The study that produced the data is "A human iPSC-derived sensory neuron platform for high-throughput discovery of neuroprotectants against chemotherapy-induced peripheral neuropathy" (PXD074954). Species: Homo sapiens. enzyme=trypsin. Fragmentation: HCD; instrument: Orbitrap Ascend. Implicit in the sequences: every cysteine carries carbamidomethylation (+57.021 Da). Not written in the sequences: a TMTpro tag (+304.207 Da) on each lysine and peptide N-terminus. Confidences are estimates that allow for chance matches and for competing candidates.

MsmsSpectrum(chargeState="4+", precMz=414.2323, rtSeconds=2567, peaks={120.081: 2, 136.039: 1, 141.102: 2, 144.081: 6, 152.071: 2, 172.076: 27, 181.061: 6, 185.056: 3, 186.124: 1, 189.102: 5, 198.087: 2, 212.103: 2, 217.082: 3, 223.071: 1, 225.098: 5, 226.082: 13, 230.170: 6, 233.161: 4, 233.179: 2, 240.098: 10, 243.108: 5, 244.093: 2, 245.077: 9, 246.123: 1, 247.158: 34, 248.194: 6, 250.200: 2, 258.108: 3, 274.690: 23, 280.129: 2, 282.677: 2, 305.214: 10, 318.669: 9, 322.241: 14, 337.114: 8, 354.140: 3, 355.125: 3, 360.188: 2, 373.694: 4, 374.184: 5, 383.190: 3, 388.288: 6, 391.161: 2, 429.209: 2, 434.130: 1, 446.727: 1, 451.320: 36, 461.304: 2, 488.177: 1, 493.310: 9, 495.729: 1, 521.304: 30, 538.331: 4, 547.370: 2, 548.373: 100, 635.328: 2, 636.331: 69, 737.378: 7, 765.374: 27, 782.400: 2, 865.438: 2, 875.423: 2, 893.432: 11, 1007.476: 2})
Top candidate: S[-18.0106]FDEQNVPK - 0.85
Modifications: dehydration on S1; Theoretical neutral mass: 1652.9019 Da; Error: -1.1 ppm; Matched intensity: 62%; Protein: Supervillin (SVIL, O95425); Location: 707-715; Observed mass: 1652.900 Da
Fragment annotation:
y1 451.320
y2 548.373
y2^2 274.690
b2 521.304
b3 636.331
b4 765.374
b5 893.432
b6 1007.476
b5-H2O 875.423
a2 493.310
a4 737.378
a5 865.438
int(DE-CO) 217.082
int(EQ-H2O) 240.098
int(QN) 243.108
int(DE) 245.077
int(EQ) 258.108
immonium F 120.081
tag ion 305.214